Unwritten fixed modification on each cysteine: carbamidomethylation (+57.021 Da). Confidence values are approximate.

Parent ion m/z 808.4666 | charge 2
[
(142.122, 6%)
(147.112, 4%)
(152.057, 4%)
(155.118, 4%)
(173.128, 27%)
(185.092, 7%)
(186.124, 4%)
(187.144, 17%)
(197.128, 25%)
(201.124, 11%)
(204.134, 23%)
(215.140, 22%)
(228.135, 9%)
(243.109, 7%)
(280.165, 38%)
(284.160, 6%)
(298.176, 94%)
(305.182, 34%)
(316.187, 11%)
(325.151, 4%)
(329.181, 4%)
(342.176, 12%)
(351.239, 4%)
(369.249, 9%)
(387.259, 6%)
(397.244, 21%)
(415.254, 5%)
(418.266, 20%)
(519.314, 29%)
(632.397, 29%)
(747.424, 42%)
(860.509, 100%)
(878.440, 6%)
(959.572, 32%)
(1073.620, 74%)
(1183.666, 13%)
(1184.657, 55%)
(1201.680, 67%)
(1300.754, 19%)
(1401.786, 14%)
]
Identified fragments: 147.112 y1, 173.128 internal-TV-CO, 186.124 y2-H2O, 187.144 a2, 197.128 b2-H2O, 201.124 internal-TV, 204.134 y2, 215.140 b2, 228.135 internal-VQ, 243.109 internal-QN, 298.176 b3-H2O, 305.182 y3, 316.187 b3, 329.181 internal-TVQ, 342.176 internal-VQN, 387.259 a4, 397.244 b4-H2O, 415.254 b4, 418.266 y4, 519.314 y5, 632.397 y6, 747.424 y7, 860.509 y8, 959.572 y9, 1073.620 y10, 1183.666 y11-H2O, 1184.657 y11-NH3, 1201.680 y11, 1300.754 y12, 1401.786 y13
Peptide: LTTVQNVLDLTLTGK (confident, 99%)
Modified residues: none; Molecular formula: C71H126N18O24; Error: -0.4 ppm; Explained intensity: 90%; Cleavages seen: 13 of 14; Measured neutral mass: 1614.919 Da; Stretches of unproven order: L1-T2

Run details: Sample organism: Caenorhabditis elegans. Sample details: material: whole worm lysate, RNA bait pulldown; time: gravid adult; medium: NGM plates with E. coli HB101. The protein sample was treated with trypsin for digestion. Instrument for these spectra: Q Exactive. Processing: isotope clusters collapsed and converted to charge 1; other peaks left as measured.